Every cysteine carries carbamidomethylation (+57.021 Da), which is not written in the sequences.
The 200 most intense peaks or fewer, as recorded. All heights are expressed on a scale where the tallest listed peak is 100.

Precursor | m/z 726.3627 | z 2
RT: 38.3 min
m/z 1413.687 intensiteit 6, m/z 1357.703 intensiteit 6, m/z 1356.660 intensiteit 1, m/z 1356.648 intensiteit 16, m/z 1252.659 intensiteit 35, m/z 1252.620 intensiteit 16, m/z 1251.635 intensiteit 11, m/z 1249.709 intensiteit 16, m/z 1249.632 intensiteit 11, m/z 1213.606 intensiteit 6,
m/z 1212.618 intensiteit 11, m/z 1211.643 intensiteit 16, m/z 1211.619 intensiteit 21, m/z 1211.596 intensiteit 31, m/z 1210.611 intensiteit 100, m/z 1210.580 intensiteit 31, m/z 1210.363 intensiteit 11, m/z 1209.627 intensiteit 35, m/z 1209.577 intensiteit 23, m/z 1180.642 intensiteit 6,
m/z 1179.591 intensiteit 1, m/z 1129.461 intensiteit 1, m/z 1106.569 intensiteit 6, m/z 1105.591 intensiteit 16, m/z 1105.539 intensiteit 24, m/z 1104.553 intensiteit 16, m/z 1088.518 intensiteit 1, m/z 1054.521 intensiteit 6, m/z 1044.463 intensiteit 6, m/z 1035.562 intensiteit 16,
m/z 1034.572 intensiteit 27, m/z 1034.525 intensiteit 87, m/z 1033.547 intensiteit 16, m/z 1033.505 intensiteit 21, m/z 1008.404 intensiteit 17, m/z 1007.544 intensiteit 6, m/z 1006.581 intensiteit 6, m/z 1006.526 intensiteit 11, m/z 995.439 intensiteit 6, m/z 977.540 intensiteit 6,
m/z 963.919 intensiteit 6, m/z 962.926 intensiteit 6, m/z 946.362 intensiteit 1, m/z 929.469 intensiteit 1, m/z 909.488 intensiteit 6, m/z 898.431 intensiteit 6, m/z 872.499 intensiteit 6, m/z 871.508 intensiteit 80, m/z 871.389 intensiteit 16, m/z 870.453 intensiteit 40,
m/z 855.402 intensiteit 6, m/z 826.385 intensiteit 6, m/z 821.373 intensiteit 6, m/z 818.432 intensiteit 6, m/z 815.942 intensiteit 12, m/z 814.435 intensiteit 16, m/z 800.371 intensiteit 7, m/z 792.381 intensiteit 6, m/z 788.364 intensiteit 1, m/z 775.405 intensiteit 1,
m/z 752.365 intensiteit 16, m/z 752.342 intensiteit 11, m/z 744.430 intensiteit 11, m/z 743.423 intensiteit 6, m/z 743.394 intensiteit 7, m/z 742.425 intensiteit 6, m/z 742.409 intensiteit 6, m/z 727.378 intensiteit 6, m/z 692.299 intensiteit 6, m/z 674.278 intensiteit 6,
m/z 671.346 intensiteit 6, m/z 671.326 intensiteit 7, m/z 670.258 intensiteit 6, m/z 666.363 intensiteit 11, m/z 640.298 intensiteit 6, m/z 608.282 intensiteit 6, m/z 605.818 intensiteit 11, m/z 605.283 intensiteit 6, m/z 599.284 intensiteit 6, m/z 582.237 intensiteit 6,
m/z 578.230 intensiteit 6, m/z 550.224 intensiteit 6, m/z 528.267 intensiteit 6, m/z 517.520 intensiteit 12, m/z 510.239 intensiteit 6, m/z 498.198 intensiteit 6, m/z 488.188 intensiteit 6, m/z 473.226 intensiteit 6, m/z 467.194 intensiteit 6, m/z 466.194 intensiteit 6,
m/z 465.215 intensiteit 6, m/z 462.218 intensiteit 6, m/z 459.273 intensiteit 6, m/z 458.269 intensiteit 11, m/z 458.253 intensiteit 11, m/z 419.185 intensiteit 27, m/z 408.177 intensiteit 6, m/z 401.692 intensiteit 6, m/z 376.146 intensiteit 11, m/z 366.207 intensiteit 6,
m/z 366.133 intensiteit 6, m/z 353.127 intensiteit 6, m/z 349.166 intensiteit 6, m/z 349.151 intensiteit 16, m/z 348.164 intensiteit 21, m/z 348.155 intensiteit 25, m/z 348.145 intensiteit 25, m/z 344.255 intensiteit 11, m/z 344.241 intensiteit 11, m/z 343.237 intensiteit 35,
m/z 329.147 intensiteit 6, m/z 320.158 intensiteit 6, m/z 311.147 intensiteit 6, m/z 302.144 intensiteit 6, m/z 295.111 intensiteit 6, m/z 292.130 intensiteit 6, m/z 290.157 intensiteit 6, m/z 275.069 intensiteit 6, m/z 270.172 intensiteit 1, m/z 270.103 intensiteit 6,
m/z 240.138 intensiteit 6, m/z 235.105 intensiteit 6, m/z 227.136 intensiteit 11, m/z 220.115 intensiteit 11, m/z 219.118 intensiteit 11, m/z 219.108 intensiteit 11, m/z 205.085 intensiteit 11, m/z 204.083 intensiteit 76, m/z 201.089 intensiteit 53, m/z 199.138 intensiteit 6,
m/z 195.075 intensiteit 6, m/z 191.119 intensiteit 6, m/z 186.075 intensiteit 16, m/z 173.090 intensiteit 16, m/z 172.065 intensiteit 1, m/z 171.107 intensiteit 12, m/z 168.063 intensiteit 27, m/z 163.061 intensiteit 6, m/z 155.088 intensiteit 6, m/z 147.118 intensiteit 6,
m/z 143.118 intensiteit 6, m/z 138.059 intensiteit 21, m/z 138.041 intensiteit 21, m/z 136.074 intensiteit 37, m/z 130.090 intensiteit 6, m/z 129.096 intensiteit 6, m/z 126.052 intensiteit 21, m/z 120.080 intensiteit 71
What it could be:
- AEFAYGAGNIDPVK (secure, 99%)
Modifications: none
Precursor mass error: +1.1 ppm
Neutral mass: 1450.711 Da
Cleavage: one end was not made by the enzyme
Interpreted peaks:
147.118: y1 +K
343.237: y3 +PV
458.253: y4 +D
742.409: y7 +GNI
870.453: y9 +GA
1033.547: y10 +Y
1104.553: y11 +A
1251.635: y12 +F
201.089: b2 +AE
348.155: b3 +F
419.185: b4 +A
582.237: b5 +Y
130.090: y1-NH3
692.299: b7-H2O
173.090: a2
320.158: a3
292.130: internal AYG
349.151: internal YGAG
120.080: immonium F
136.074: immonium Y
344.241: y3 isotope
1252.620: y12 isotope

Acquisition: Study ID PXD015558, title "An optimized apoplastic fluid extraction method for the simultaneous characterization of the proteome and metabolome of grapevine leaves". The sample was taken from Vitis vinifera. The study optimises a vacuum-infiltration-centrifugation method to extract apoplastic fluid from grapevine leaves for simultaneous proteome and metabolome profiling. Two cultivars, Trincadeira and Regent, were sampled from clonal plants. Proteins were fractionated by 1D gel and digested in-gel. Sample conditions: material: leaf apoplastic fluid; extract: apoplastic proteins, methanol/ammonium acetate precipitated, in-gel trypsin digest. For digestion, trypsin was used. The instrument used was TripleTOF 6600.